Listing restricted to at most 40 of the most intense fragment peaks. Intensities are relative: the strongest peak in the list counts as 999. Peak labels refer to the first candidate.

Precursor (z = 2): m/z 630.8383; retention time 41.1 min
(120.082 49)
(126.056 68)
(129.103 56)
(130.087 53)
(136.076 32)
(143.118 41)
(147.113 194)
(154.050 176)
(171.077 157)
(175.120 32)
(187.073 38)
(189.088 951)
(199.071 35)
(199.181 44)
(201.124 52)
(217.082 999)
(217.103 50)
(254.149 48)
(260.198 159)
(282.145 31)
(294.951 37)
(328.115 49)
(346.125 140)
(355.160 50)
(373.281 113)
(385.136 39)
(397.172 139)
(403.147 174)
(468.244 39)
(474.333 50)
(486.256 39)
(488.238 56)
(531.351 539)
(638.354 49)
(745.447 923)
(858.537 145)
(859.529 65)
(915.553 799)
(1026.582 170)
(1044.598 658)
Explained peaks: b2+ 217.082 | a2+ 189.088 | y7+ 745.447 | y9+ 915.553 | y10+ 1044.598 | y5+ 531.351 | y1+ 147.113 | b4+ 403.147 | y10-H2O+ 1026.582 | y2+ 260.198 | y8+ 858.537 | b3+ 346.125 | y3+ 373.281 | y1-H2O+ 129.103 | y1-NH3+ 130.087 | y4+ 474.333 | b3-H2O+ 328.115 | b4-H2O+ 385.136 | int EG 187.073 | b2-H2O+ 199.071
Rank 1: SEEGIDVGTLLK
Chance of being right: 0.99
Modified residues: none; Calculated monoisotopic mass: 1259.6609 Da; Error: +0.9 ppm; Share of listed intensity explained: 83%; Backbone bonds with an ion: 9 of 11; Residues the ladder does not order: S1-E2, D6-V7

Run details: The sample comes from Homo sapiens. Ion dissociation was performed by HCD.